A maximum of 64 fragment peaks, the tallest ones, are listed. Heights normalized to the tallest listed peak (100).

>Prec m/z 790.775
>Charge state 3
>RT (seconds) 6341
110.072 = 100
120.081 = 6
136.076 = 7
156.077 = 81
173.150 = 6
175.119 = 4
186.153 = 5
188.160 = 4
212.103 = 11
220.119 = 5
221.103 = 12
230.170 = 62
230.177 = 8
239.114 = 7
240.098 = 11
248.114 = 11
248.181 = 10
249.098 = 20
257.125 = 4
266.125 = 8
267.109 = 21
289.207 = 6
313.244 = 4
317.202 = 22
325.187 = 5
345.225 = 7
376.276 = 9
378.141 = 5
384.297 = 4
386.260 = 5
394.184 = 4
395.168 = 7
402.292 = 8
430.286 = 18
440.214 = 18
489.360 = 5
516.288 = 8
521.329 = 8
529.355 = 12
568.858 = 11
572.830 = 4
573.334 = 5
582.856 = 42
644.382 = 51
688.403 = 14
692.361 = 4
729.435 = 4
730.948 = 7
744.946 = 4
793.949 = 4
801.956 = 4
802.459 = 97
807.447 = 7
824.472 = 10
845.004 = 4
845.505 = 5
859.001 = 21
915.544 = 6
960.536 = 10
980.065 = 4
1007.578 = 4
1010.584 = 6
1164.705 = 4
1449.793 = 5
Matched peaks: y1 +H 156.077; b1 +(+229.16)-S 317.202; b2 +I 430.286; b3 +V 529.355; b4 +D 644.382; b5 +Y 807.447; b6 +K(+229.16) 1164.705; b6(2+) 582.856; b8(2+) +PN 688.403; b9(2+) +L 744.946; b10(2+) +D 802.459; b11(2+) +L 859.001; b12(2+) +L 915.544; b13(2+) +E 980.065; y2-H2O 266.125; y2-NH3 267.109; y3-H2O 394.184; y3-NH3 395.168; b10-NH3(2+) 793.949; a1 289.207; a2 402.292; int PN 212.103; int QQ 257.125; int PNL 325.187; int PNLD 440.214; int YK(+229.16) 521.329; imm H 110.072; imm Y 136.076; intact tag 230.170
Top hit: (+229.16)-SIVDYK(+229.16)PNLDLLEQQH 99%
Theoretical neutral mass: 2369.2997 Da
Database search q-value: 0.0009
Organism: Homo sapiens
Measured neutral mass: 2369.303 Da
Stretches of unproven order: P7-N8

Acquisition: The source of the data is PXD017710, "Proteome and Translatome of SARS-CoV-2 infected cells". Taxon: Homo sapiens. The sample: run type: fraction series; material: cells; fraction: 5. Cleavage enzyme: trypsin. Acquired on Q Exactive HF with HCD.